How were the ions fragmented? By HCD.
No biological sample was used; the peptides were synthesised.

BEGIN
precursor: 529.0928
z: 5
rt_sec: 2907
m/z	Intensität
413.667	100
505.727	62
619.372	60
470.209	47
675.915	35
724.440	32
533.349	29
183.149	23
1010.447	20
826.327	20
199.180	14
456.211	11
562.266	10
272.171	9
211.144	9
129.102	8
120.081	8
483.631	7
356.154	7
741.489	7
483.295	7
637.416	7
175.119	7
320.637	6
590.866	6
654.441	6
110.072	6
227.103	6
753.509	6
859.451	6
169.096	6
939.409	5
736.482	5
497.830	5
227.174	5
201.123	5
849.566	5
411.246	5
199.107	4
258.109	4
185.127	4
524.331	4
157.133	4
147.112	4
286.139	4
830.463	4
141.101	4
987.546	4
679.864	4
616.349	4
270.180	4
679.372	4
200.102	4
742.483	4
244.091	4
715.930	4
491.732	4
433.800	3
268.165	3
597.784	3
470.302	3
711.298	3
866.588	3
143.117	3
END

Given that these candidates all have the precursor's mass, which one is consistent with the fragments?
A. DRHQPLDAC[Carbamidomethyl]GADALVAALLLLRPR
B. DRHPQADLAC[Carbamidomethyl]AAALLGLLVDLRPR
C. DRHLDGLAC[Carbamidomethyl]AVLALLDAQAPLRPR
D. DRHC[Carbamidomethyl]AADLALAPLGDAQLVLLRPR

Candidate D. A count of matched b and y ions gives 3 for A, 2 for B, 2 for C and 24 for D.

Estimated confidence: almost certain
Assigned peaks: 175.119 y1 +R | 272.171 y2 +P | 654.441 y5 +LLR | 753.509 y6 +V | 866.588 y7 +L | 433.800 y7²⁺ | 497.830 y8²⁺ +Q | 533.349 y9²⁺ +A | 590.866 y10²⁺ +D | 619.372 y11²⁺ +G | 675.915 y12²⁺ +L | 724.440 y13²⁺ +P | 483.295 y13³⁺ | 320.637 b5²⁺ | 711.298 b6 +A | 356.154 b6²⁺ | 826.327 b7 +D | 413.667 b7²⁺ | 939.409 b8 +L | 470.209 b8²⁺ | 1010.447 b9 +A | 505.727 b9²⁺ | 562.266 b10²⁺ +L | 597.784 b11²⁺ +A | 411.246 y3-NH3 | 524.331 y4-NH3 | 637.416 y5-NH3 | 736.482 y6-NH3 | 849.566 y7-NH3 | 715.930 y13-NH3²⁺ | 141.101 int(AP-CO) | 157.133 int(LA-CO) | 169.096 int(AP) | 183.149 int(PL-CO) | 185.127 int(LA) | 199.180 int(LL-CO) | 200.102 int(AQ) | 211.144 int(PL) | 227.174 int(LL) | 244.091 int(GDA) | 258.109 int(AAD) | 268.165 int(PLG) | 286.139 int(LGD) | 110.072 immonium H | 483.631 y13³⁺ isotope